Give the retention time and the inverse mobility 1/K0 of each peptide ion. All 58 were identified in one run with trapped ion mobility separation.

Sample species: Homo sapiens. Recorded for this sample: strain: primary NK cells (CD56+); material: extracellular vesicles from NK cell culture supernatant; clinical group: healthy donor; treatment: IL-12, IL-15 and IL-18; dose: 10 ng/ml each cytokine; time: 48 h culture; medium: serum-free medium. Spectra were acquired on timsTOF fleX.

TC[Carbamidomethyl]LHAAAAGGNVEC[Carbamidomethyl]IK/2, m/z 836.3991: 12.6 min, 1/K0 1.086
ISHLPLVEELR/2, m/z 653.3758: 27.2 min, 1/K0 0.983
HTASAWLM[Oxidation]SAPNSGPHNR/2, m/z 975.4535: 11.6 min, 1/K0 1.199
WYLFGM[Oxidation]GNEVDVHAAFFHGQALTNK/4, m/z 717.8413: 41.6 min, 1/K0 0.959
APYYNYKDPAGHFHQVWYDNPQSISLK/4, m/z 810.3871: 29.4 min, 1/K0 0.996
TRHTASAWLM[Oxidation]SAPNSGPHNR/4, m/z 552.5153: 9.8 min, 1/K0 0.871
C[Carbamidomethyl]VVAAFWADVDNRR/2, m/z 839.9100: 31.7 min, 1/K0 1.142
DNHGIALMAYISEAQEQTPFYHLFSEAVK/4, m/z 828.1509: 58.6 min, 1/K0 1.002
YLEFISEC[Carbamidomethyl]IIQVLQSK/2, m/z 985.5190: 59.8 min, 1/K0 1.205
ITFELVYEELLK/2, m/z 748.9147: 55.2 min, 1/K0 1.068
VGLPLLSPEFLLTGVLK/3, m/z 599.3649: 63.7 min, 1/K0 0.884
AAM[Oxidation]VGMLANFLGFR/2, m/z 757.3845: 51.4 min, 1/K0 1.044
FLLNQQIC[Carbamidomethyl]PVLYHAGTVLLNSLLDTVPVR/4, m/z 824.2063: 65.2 min, 1/K0 1.081
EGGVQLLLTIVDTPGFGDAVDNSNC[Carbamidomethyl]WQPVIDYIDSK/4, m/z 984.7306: 64.9 min, 1/K0 1.128
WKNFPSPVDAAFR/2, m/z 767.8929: 31.6 min, 1/K0 1.043
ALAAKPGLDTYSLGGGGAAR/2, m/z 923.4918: 20.6 min, 1/K0 1.140
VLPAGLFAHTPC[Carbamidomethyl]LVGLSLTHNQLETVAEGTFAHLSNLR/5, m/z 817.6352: 56.3 min, 1/K0 1.097
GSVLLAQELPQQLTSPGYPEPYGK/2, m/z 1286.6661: 44.7 min, 1/K0 1.276
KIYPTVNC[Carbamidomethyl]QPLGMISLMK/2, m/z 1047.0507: 38.1 min, 1/K0 1.237
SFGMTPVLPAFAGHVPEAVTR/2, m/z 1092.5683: 41.3 min, 1/K0 1.238
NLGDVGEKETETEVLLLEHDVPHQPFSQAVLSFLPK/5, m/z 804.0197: 55.6 min, 1/K0 1.041
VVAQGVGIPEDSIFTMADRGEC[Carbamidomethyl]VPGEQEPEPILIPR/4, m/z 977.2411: 50.3 min, 1/K0 1.150
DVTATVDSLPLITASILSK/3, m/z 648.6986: 59.4 min, 1/K0 0.957
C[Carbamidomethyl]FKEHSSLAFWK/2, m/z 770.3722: 19.2 min, 1/K0 1.054
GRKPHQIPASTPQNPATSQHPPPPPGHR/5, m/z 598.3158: 8.8 min, 1/K0 0.886
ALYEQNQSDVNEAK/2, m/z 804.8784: 11.7 min, 1/K0 1.052
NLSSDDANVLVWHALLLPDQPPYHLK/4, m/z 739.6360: 48.5 min, 1/K0 0.978
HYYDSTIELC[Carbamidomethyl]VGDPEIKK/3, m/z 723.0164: 25.5 min, 1/K0 1.023
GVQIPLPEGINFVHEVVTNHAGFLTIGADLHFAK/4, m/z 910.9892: 57.1 min, 1/K0 1.153
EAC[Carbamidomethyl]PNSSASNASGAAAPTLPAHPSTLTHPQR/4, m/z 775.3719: 17.2 min, 1/K0 1.027
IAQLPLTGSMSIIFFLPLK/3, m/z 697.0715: 64.4 min, 1/K0 0.999
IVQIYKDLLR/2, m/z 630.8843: 27.7 min, 1/K0 0.992
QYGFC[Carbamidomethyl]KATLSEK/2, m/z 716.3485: 15.8 min, 1/K0 1.020
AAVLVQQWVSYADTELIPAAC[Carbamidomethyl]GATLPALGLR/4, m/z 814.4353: 61.7 min, 1/K0 1.089
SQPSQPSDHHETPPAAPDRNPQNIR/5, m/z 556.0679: 9.5 min, 1/K0 0.909
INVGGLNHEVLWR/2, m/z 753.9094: 19.6 min, 1/K0 1.101
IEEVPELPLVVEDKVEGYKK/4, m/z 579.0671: 34.6 min, 1/K0 0.863
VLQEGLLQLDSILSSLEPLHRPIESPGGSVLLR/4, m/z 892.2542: 58.8 min, 1/K0 1.080
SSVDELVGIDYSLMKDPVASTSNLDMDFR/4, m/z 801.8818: 54.7 min, 1/K0 1.050
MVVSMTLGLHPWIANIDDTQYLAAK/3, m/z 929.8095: 52.0 min, 1/K0 1.064
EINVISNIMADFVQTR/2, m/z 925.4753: 57.5 min, 1/K0 1.162
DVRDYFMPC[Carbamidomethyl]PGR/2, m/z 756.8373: 22.8 min, 1/K0 1.015
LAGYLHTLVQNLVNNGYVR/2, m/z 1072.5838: 46.4 min, 1/K0 1.271
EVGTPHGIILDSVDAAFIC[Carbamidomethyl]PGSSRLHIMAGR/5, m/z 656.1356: 41.5 min, 1/K0 0.958
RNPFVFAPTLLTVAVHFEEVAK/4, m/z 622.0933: 55.2 min, 1/K0 0.936
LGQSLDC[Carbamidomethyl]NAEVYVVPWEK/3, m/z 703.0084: 38.9 min, 1/K0 0.981
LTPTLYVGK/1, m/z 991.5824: 37.1 min, 1/K0 1.242
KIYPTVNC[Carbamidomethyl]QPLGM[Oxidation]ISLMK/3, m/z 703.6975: 32.4 min, 1/K0 0.905
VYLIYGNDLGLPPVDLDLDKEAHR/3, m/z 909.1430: 46.3 min, 1/K0 1.058
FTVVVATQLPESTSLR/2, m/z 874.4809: 36.2 min, 1/K0 1.104
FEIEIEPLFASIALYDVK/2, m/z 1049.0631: 62.4 min, 1/K0 1.225
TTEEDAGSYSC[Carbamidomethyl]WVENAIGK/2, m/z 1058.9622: 36.4 min, 1/K0 1.188
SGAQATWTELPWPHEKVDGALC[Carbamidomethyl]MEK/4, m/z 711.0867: 35.7 min, 1/K0 0.888
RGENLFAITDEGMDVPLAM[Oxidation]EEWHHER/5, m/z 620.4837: 37.0 min, 1/K0 0.875
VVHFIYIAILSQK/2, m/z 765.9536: 39.8 min, 1/K0 1.096
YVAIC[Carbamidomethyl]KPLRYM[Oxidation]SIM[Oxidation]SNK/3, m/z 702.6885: 33.9 min, 1/K0 0.970
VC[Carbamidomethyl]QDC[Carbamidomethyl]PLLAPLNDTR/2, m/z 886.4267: 32.2 min, 1/K0 1.114
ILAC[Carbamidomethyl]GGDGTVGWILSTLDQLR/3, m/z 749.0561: 62.1 min, 1/K0 1.033